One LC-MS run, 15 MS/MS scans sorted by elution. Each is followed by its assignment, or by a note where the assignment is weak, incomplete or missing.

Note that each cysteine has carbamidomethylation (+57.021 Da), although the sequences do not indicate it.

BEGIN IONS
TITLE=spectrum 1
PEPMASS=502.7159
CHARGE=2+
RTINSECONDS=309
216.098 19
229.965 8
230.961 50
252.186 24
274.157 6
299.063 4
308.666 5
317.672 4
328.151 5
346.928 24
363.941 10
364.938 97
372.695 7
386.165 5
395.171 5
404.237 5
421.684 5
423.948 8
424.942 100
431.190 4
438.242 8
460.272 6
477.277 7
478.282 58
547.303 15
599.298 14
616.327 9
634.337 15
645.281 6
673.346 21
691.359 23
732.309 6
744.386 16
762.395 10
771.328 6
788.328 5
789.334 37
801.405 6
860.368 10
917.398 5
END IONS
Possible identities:
* SGAGSS[Phospho]PETK[Label:2H(4)] (confidence 99%)
Source protein: Serine/arginine repetitive matrix protein 2 (SRRM2, Q9UQ35)
Assignments: 216.098 [b3], 252.186 [y2], 274.157 [y5-H3PO4 2+], 317.672 [y6-H3PO4 2+], 328.151 [int PET], 386.165 [y7-H2O 2+], 395.171 [y7 2+], 421.684 [y8-H2O 2+], 460.272 [y4-H2O], 478.282 [y4], 547.303 [y5-H3PO4], 634.337 [y6-H3PO4], 645.281 [y5], 691.359 [y7-H3PO4], 732.309 [y6], 762.395 [y8-H3PO4], 771.328 [y7-H2O], 789.334 [y7], 860.368 [y8], 917.398 [y9]

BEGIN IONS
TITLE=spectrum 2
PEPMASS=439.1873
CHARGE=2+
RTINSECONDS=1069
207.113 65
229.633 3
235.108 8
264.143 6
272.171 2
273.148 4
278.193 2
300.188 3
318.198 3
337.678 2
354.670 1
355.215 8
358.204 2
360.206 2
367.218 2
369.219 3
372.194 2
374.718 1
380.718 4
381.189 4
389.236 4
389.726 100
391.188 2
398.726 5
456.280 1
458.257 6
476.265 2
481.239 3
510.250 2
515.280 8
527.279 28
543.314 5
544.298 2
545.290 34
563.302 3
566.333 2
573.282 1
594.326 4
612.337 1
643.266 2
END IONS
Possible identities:
* SFSS[Phospho]AHR[Label:13C(6)] (confidence 70%)
* SFS[Phospho]SAHR[Label:13C(6)] (confidence 30%)
Source protein: PAS domain-containing serine/threonine-protein kinase (PASK, Q96RG2)
Assignments, assuming the first: 207.113 [a2], 229.633 [y4-H3PO4 2+], 235.108 [b2], 273.148 [y5-H3PO4 2+], 300.188 [y2-H2O], 318.198 [y2], 389.236 [y3], 458.257 [y4-H3PO4], 545.290 [y5-H3PO4], 643.266 [y5]

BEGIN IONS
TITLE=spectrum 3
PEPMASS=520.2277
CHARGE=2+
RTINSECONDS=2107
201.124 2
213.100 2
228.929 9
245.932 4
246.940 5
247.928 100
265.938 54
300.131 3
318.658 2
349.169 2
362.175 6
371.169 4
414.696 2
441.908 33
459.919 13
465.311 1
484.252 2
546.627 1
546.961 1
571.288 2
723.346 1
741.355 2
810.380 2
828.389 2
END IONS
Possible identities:
* LSS[Phospho]TSLASGH (confidence 60%)
* LSST[Phospho]SLASGH (confidence 15%)
* LS[Phospho]STSLASGH (confidence 10%)
Source protein: Serine/threonine-protein kinase D2 (PRKD2, Q9BZL6)
Assignments, assuming the first: 201.124 [b2], 213.100 [y2], 300.131 [y3], 371.169 [y4], 414.696 [y9-H3PO4 2+], 484.252 [y5], 571.288 [y6], 741.355 [y8-H3PO4], 828.389 [y9-H3PO4]

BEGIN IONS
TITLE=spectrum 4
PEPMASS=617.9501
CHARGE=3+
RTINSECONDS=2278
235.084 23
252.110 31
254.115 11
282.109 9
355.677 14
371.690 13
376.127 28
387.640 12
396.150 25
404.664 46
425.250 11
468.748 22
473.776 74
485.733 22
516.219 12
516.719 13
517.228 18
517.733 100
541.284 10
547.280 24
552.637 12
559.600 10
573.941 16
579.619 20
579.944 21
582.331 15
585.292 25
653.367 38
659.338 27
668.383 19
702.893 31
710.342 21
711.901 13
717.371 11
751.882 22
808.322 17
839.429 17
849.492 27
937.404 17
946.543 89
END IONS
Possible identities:
* NHS[Phospho]GSR[Label:13C(6)]T[Phospho]PPVALNSSR[Label:13C(6)] (confidence 55%)
* NHS[Phospho]GS[Phospho]R[Label:13C(6)]TPPVALNSSR[Label:13C(6)] (confidence 35%)
Source protein: Serine/arginine repetitive matrix protein 2 (SRRM2, Q9UQ35)
Assignments, assuming the first: 235.084 [b2-NH3], 252.110 [b2], 376.127 [int T[Phospho]PP], 404.664 [b7-H3PO4 2+], 425.250 [y8 2+], 473.776 [y9 2+], 582.331 [y5], 585.292 [precursor-H3PO4 3+], 653.367 [y6], 668.383 [y13-H3PO4 2+], 717.371 [y13 2+], 751.882 [y14-H3PO4 2+], 808.322 [b7-H3PO4], 849.492 [y8], 946.543 [y9]

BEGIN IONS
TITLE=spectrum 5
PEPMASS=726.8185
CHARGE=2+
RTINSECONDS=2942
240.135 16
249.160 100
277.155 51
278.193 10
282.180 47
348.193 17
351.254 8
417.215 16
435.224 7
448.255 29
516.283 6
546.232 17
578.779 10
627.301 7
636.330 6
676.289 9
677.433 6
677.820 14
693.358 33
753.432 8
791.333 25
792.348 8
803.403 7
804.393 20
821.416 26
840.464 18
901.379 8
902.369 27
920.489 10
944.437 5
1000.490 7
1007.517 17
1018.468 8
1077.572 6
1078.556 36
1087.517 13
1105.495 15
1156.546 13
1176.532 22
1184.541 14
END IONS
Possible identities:
* TPS[Phospho]SCSSSLDSIK[Label:2H(4)] (confidence 80%)
* TPSS[Phospho]CSSSLDSIK[Label:2H(4)] (confidence 10%)
Source protein: Outer kinetochore KNL1 complex subunit KNL1 (KNL1, Q8NG31)
Assignments, assuming the first: 351.254 [y3], 578.779 [y11-H3PO4 2+], 627.301 [y12-H3PO4 2+], 676.289 [y12 2+], 677.820 [precursor-H3PO4 2+], 753.432 [y7], 840.464 [y8], 1000.490 [y9], 1087.517 [y10], 1156.546 [y11-H3PO4]

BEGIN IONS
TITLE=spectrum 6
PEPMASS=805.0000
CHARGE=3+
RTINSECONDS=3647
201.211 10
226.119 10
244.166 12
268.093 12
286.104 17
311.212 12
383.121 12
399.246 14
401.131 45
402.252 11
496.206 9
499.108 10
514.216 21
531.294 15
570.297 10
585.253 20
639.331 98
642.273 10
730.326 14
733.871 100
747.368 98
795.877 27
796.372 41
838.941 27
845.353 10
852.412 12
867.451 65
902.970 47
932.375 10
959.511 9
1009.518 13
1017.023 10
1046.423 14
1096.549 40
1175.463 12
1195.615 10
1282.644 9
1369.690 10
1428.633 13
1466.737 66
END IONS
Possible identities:
* LDFNS[Phospho]PGGSSPVENSDCSTNSR[Label:13C(6)] (confidence 50%)
* LDFNSPGGSS[Phospho]PVENSDCSTNSR[Label:13C(6)] (confidence 30%)
* LDFNSPGGS[Phospho]SPVENSDCSTNSR[Label:13C(6)] (confidence 10%)
Source protein: Little elongation complex subunit 1 (ICE1, Q9Y2F5)
Assignments, assuming the first: 570.297 [y5], 730.326 [y6], 845.353 [y7], 932.375 [y8], 1046.423 [y9], 1175.463 [y10]

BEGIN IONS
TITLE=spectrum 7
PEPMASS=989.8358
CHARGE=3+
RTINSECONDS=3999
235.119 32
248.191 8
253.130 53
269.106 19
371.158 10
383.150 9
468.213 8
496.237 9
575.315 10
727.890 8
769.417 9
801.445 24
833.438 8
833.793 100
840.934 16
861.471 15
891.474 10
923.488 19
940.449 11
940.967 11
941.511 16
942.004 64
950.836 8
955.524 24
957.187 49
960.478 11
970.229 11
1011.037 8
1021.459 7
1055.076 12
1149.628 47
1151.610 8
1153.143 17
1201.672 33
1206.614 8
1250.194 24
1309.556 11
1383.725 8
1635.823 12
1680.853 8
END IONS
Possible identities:
* ASET[Phospho]PPPVAQPK[Label:2H(4)]PEAPHPGLETTLQER[Label:13C(6)] (confidence 60%)
* AS[Phospho]ETPPPVAQPK[Label:2H(4)]PEAPHPGLETTLQER[Label:13C(6)] (confidence 25%)
Source protein: Coiled-coil and C2 domain-containing protein 1A (CC2D1A, Q6P1N0)
Assignments, assuming the first: 371.158 [b4-H3PO4], 468.213 [b5-H3PO4], 575.315 [y10 2+], 727.890 [y13 2+], 840.934 [y15 2+], 955.524 [y17 2+], 957.187 [precursor-H3PO4 3+], 960.478 [b10-H3PO4], 1011.037 [y18-NH3 2+], 1055.076 [y19 2+], 1149.628 [y10], 1153.143 [y21 2+], 1201.672 [y22 2+], 1250.194 [y23 2+], 1383.725 [y12], 1680.853 [y15]

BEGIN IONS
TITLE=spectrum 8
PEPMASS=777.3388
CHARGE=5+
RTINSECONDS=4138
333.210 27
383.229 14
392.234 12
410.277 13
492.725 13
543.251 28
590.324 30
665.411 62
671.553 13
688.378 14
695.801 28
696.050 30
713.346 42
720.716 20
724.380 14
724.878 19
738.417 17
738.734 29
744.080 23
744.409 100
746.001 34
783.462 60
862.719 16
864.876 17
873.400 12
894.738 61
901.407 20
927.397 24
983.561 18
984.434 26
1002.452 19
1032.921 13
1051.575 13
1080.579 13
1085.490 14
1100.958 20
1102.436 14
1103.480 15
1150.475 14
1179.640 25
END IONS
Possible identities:
* YELHAATDTTPSVVVHVCES[Phospho]DQEK[Label:2H(4)]EEEEEM[Oxidation]ER[Label:13C(6)] (confidence 35%)
* YELHAATDTT[Phospho]PSVVVHVCESDQEK[Label:2H(4)]EEEEEM[Oxidation]ER[Label:13C(6)] (confidence 5%)
Assignments, assuming the first: 383.229 [int PSVV], 492.725 [b9-H2O 2+], 543.251 [b4], 901.407 [b8], 927.397 [y22 3+], 984.434 [b9-H2O], 1002.452 [b9], 1085.490 [b10-H2O], 1100.958 [y17-H3PO4 2+], 1102.436 [y8], 1103.480 [b10], 1150.475 [y18-H3PO4 2+]

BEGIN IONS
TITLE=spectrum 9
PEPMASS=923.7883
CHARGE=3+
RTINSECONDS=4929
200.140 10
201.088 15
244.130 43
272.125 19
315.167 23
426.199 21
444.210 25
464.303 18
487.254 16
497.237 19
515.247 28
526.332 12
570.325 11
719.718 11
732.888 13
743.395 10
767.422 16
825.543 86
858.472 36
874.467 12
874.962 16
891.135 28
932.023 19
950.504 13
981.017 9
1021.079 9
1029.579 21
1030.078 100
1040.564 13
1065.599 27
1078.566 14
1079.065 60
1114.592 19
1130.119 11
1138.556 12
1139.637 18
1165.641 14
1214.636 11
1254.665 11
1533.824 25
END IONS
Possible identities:
* SGVAEAPVGS[Phospho]K[Label:2H(4)]APS[Phospho]IDGK[Label:2H(4)]EELDLAEK[Label:2H(4)] (confidence 90%)
Source protein: Bromodomain-containing protein 8 (BRD8, Q9H0E9)
Assignments: 201.088 [int AE], 244.130 [b3], 272.125 [int AEA], 315.167 [b4], 426.199 [b5-H2O], 444.210 [b5], 464.303 [y4], 487.254 [a6], 497.237 [b6-H2O], 515.247 [b6], 570.325 [y10 2+], 767.422 [y14-H3PO4 2+], 891.135 [precursor-H3PO4 3+], 950.504 [y8], 1040.564 [b12-H3PO4], 1065.599 [y9-NH3], 1079.065 [y20-H3PO4 2+], 1114.592 [y21-H3PO4 2+], 1138.556 [b12], 1139.637 [y10], 1214.636 [y23-H3PO4 2+], 1254.665 [y11], 1533.824 [y14-H3PO4]

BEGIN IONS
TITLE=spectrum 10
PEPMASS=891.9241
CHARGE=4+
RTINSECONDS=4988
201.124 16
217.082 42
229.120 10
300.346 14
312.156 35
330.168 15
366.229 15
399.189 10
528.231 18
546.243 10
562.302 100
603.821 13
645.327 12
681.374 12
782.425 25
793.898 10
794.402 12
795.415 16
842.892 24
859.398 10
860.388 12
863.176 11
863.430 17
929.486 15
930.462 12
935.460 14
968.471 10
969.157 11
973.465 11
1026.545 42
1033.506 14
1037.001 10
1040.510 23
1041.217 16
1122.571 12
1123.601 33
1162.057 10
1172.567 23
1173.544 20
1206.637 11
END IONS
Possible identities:
* DTISEVSDFK[Label:2H(4)]PQNHNEVQSTT[Phospho]PPFTTVDSQK[Label:2H(4)] (confidence 85%)
Source protein: Fanconi anemia group M protein (FANCM, Q8IYD8)
Assignments: 201.124 [int IS], 217.082 [b2], 229.120 [int EV], 312.156 [b3-H2O], 330.168 [b3], 366.229 [y3], 399.189 [b4-H2O], 528.231 [b5-H2O], 546.243 [b5], 562.302 [y10 2+], 603.821 [y11-H3PO4 2+], 681.374 [y6], 782.425 [y7], 929.486 [y8], 1026.545 [y9], 1037.001 [b18 2+], 1123.601 [y10], 1172.567 [b21-H3PO4 2+], 1206.637 [y11-H3PO4]

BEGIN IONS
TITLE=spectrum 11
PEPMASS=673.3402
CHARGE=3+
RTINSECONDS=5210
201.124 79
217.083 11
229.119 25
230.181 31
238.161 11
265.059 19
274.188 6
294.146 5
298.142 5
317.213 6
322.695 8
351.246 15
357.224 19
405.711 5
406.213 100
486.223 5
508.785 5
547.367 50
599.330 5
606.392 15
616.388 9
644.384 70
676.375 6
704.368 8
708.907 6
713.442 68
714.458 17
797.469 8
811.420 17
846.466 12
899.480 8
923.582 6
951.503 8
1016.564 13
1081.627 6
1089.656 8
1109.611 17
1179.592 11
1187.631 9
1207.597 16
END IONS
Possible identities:
* DLSTSPK[Label:2H(4)]PS[Phospho]PIPS[Phospho]PVLGR[Label:13C(6)] (confidence 80%)
* DLSTS[Phospho]PK[Label:2H(4)]PSPIPS[Phospho]PVLGR[Label:13C(6)] (confidence 10%)
Source protein: EH domain-binding protein 1 (EHBP1, Q8NDI1)
Assignments, assuming the first: 201.124 [a2], 229.119 [b2], 230.181 [int PK[Label:2H(4)]], 238.161 [y2], 265.059 [int PS[Phospho]], 274.188 [y5 2+], 298.142 [b3-H2O], 317.213 [int SPK[Label:2H(4)]], 351.246 [y3], 357.224 [y7-H3PO4 2+], 406.213 [y7 2+], 486.223 [b5-H2O], 547.367 [y5], 616.388 [y6-H3PO4], 704.368 [int PK[Label:2H(4)]PS[Phospho]PI], 708.907 [y13-H3PO4 2+], 713.442 [y7-H3PO4], 811.420 [y7], 846.466 [y16-H3PO4 2+], 899.480 [b9-H3PO4], 923.582 [y9-H3PO4], 1109.611 [b11-H3PO4], 1179.592 [a11], 1187.631 [y11-H3PO4], 1207.597 [b11]

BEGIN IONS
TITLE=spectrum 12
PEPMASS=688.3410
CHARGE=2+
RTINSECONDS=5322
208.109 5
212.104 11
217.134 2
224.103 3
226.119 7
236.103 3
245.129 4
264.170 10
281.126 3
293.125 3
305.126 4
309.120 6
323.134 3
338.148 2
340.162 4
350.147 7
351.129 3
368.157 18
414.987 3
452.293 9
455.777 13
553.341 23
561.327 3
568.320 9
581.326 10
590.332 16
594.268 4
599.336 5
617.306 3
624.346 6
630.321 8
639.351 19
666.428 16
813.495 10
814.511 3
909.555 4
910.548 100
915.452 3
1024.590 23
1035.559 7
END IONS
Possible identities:
* SS[Phospho]PNPFITGLTR[Label:13C(6)] (confidence 80%)
* S[Phospho]SPNPFITGLTR[Label:13C(6)] (confidence 15%)
Source protein: Synaptojanin-1 (SYNJ1, O43426)
Assignments, assuming the first: 212.104 [int PN], 217.134 [int PF-CO], 245.129 [int PF], 368.157 [b4-H3PO4], 452.293 [y4], 455.777 [y8 2+], 553.341 [y5], 561.327 [y10 2+], 639.351 [precursor-H3PO4 2+], 666.428 [y6], 813.495 [y7], 910.548 [y8], 1024.590 [y9]

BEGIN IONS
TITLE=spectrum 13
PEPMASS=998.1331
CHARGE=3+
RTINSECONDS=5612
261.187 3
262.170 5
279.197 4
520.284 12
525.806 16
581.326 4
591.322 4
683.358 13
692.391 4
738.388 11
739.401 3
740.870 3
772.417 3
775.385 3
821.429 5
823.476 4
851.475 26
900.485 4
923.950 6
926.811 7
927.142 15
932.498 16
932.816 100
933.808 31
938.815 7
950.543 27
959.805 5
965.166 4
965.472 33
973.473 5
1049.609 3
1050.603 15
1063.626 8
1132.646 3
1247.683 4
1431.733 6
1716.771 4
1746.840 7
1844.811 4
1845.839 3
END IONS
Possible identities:
* R[Label:13C(6)]LEDAFIVIS[Phospho]DS[Phospho]DGEEPK[Label:2H(4)]EENGLQK[Label:2H(4)] (confidence 99%)
Source protein: BRCA1-A complex subunit RAP80 (UIMC1, Q96RL1)
Assignments: 261.187 [y2-H2O], 262.170 [y2-NH3], 279.197 [y2], 520.284 [b4], 525.806 [y9 2+], 581.326 [y10-H2O 2+], 591.322 [b5], 683.358 [y12 2+], 692.391 [y6], 738.388 [b6], 740.870 [y13 2+], 775.385 [y14-H3PO4 2+], 821.429 [y7], 823.476 [a7], 851.475 [b7], 950.543 [b8], 965.472 [precursor-H3PO4 3+], 1050.603 [y9], 1063.626 [b9], 1132.646 [b10-H3PO4], 1247.683 [b11-H3PO4], 1844.811 [b16-H3PO4]

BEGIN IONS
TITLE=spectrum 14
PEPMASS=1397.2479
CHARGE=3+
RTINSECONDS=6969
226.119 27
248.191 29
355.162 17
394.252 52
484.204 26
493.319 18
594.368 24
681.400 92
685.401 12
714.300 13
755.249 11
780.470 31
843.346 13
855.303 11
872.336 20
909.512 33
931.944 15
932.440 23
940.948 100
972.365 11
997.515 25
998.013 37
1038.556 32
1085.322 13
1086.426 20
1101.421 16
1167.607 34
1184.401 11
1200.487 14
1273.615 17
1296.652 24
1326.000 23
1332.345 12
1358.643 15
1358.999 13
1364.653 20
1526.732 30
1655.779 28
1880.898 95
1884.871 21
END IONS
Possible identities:
* ENDS[Phospho]SEEVDVFQGSS[Phospho]PVDDIPQEETEEEEVSTVNVR[Label:13C(6)] (confidence 35%)
* ENDSS[Phospho]EEVDVFQGSS[Phospho]PVDDIPQEETEEEEVSTVNVR[Label:13C(6)] (confidence 35%)
* ENDS[Phospho]SEEVDVFQGS[Phospho]SPVDDIPQEETEEEEVSTVNVR[Label:13C(6)] (confidence 10%)
* ENDSS[Phospho]EEVDVFQGS[Phospho]SPVDDIPQEETEEEEVSTVNVR[Label:13C(6)] (confidence 10%)
Source protein: Sister chromatid cohesion protein PDS5 homolog B (PDS5B, Q9NTI5)
Assignments, assuming the first: 226.119 [int PQ], 355.162 [int PQE], 394.252 [y3], 484.204 [int PQEE], 493.319 [y4], 594.368 [y5], 681.400 [y6], 714.300 [int PQEETE], 780.470 [y7], 872.336 [b8-H3PO4], 909.512 [y8], 931.944 [y16-H2O 2+], 932.440 [y16-NH3 2+], 940.948 [y16 2+], 1038.556 [y9], 1086.426 [b10-H3PO4], 1167.607 [y10], 1184.401 [b10], 1296.652 [y11], 1526.732 [y13], 1655.779 [y14], 1880.898 [y16]

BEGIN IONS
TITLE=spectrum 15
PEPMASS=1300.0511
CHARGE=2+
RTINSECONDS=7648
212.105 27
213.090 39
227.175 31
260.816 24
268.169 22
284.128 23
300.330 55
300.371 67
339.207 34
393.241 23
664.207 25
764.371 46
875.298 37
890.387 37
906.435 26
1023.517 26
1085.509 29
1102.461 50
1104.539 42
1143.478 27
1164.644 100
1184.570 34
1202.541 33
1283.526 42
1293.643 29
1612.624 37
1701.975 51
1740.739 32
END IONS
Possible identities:
* LLAPDMFTES[Phospho]DDMFAAYFDSAR[Label:13C(6)] (confidence 65%)
* LLAPDMFT[Phospho]ESDDMFAAYFDSAR[Label:13C(6)] (confidence 20%)
Source protein: Serine/threonine-protein kinase PRP4 homolog (PRP4K, Q13523)
Assignments, assuming the first: 227.175 [b2], 339.207 [y3], 764.371 [y6], 906.435 [y8], 1102.461 [y19-H3PO4 2+], 1184.570 [y10], 1202.541 [b11-H3PO4]

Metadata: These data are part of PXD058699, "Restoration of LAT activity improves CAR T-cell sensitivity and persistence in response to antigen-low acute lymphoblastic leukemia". The sample was obtained from Homo sapiens. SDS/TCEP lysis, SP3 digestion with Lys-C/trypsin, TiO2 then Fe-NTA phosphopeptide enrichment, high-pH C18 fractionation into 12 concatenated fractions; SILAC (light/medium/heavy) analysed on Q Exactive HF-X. Sample conditions: strain: Jurkat (CD22BBz CAR clone) co-incubated with NALM6; material: cells; time: 15 min co-incubation; extract: phosphopeptides (TiO2 and Fe-NTA enrichment); fraction: high pH fraction 11. Digestion: trypsin. Acquisition: HCD on Q Exactive HF-X.